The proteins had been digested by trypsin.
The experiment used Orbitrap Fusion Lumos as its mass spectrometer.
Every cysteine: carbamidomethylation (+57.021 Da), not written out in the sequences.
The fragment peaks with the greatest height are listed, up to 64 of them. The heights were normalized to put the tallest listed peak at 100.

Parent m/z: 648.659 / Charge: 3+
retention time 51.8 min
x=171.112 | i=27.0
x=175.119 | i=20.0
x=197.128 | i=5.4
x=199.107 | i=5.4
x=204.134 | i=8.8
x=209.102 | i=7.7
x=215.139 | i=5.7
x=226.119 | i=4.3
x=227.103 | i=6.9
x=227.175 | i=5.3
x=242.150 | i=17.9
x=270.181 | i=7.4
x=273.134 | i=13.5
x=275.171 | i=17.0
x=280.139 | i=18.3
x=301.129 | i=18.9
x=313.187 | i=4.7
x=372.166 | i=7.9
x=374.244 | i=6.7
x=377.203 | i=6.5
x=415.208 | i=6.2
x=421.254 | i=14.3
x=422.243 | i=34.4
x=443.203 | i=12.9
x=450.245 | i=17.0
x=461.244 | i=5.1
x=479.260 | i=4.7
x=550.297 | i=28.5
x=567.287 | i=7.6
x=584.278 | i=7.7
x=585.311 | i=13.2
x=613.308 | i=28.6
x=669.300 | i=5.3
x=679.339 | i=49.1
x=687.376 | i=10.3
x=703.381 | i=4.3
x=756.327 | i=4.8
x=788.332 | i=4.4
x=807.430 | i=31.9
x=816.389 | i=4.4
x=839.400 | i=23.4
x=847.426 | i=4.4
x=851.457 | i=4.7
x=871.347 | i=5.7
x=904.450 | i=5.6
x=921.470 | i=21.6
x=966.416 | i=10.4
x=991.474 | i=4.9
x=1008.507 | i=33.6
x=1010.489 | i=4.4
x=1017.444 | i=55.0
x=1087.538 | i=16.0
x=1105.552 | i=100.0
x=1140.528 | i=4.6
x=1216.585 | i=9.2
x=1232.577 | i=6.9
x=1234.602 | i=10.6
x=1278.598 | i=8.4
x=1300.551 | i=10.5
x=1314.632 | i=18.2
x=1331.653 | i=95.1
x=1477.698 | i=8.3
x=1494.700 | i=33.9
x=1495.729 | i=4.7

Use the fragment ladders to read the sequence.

Taking the precursor at m/z 648.659 with its charge of 3+, we get a neutral mass of 1942.955 Da.

The y ions, taken from the C-terminus, build up from water plus a proton (19.018):
y1 175.119: +156.101 = R
y3 421.254: +246.135 = a gap that may be F + V (this step gives no order)
y4 550.297: +129.043 = E
y5 679.339: +129.042 = E
y6 807.430: +128.091 = K
y7 921.470: +114.040 = N
y8 1008.507: +87.037 = S
y9 1105.552: +97.045 = P
y10 1234.602: +129.050 = E
y11 1331.653: +97.051 = P
y12 1494.700: +163.047 = Y
MH+ exceeds the last y ion by 449.26, corresponding to an unresolved gap

Beginning at a proton (1.007), read the b ions from the N-terminus:
b2 171.112: +170.105 = a gap that may be A + V, or G + L/I (this step gives no order)
b3 242.150: +71.038 = A
b4 313.187: +71.037 = A
b5 450.245: +137.058 = H
b6 613.308: +163.063 = Y
b8 839.400: +226.092 = a gap that may be E + P (this step gives no order)

Result: [gap 170.105]AAHYPEPSNKEE[gap 246.135]R, incomplete where a mass is shown.

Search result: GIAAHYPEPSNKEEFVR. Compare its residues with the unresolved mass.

The gap of 170.105 is GI, calculated 170.106.
The gap of 246.135 is FV, calculated 246.137.
The whole peptide comes to 1942.954 Da, against 1942.955 measured.

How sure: confident, 99%
Marked peaks:
| m/z | ion |
|---|---|
| 175.119 | y1 +R |
| 421.254 | y3 +FV |
| 550.297 | y4 +E |
| 679.339 | y5 +E |
| 807.430 | y6 +K |
| 921.470 | y7 +N |
| 461.244 | y7(2+) |
| 1008.507 | y8 +S |
| 1105.552 | y9 +P |
| 1234.602 | y10 +E |
| 1331.653 | y11 +P |
| 1494.700 | y12 +Y |
| 816.389 | y13(2+) +H |
| 171.112 | b2 +GI |
| 242.150 | b3 +A |
| 313.187 | b4 +A |
| 450.245 | b5 +H |
| 613.308 | b6 +Y |
| 839.400 | b8 +PE |
| 904.450 | y7-NH3 |
| 991.474 | y8-NH3 |
| 1087.538 | y9-H2O |
| 1216.585 | y10-H2O |
| 1314.632 | y11-NH3 |
| 1477.698 | y12-NH3 |
| 585.311 | a6 |
| 199.107 | internal-PE-CO |
| 209.102 | internal-AH |
| 227.103 | internal-PE |
| 273.134 | internal-HY-CO |
| 280.139 | internal-AAH |
| 301.129 | internal-HY |
| 372.166 | internal-AHY |
| 443.203 | internal-AAHY |